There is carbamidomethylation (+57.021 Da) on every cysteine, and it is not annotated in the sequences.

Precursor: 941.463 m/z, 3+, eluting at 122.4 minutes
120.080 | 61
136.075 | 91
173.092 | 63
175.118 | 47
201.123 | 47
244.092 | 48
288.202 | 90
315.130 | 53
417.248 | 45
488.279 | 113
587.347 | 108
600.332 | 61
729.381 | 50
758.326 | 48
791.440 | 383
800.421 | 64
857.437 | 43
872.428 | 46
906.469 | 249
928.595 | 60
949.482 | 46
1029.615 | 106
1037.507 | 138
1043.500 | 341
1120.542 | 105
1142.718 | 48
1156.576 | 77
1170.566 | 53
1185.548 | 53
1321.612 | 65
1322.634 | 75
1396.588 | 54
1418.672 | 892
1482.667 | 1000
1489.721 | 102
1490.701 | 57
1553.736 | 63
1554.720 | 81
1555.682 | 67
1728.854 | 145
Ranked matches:
1. TAISQVEAGADIIAPSNM(ox)MDGFVAEIR - 0.98
Monoisotopic mass: 2821.3626 Da
Precursor neutral mass: 2821.367 Da
Order taken from the database: T1-A2, I3-V6, A10-D11, I13-A14, P15-M18, G21-F22
Ions assigned:
120.080 | 61 = immonium F
136.075 | 91 = unassigned
173.092 | 63 = b2
175.118 | 47 = y1
201.123 | 47 = internal IS
244.092 | 48 = internal GAD
288.202 | 90 = y2
315.130 | 53 = internal AGAD
417.248 | 45 = y3
488.279 | 113 = y4
587.347 | 108 = y5
600.332 | 61 = b6
729.381 | 50 = b7
758.326 | 48 = unassigned
791.440 | 383 = y7
800.421 | 64 = b8
857.437 | 43 = b9
872.428 | 46 = unassigned
906.469 | 249 = y8
928.595 | 60 = unassigned
949.482 | 46 = unassigned
1029.615 | 106 = unassigned
1037.507 | 138 = y9
1043.500 | 341 = b11
1120.542 | 105 = y10-CH4SO
1142.718 | 48 = unassigned
1156.576 | 77 = b12
1170.566 | 53 = unassigned
1185.548 | 53 = unassigned
1321.612 | 65 = y12-CH4SO
1322.634 | 75 = unassigned
1396.588 | 54 = unassigned
1418.672 | 892 = y13-CH4SO
1482.667 | 1000 = y13
1489.721 | 102 = unassigned
1490.701 | 57 = unassigned
1553.736 | 63 = unassigned
1554.720 | 81 = unassigned
1555.682 | 67 = unassigned
1728.854 | 145 = unassigned

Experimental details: Material from Staphylococcus aureus was analysed. Proteins were subjected to digestion with trypsin. Analysis was carried out on Orbitrap Fusion Lumos.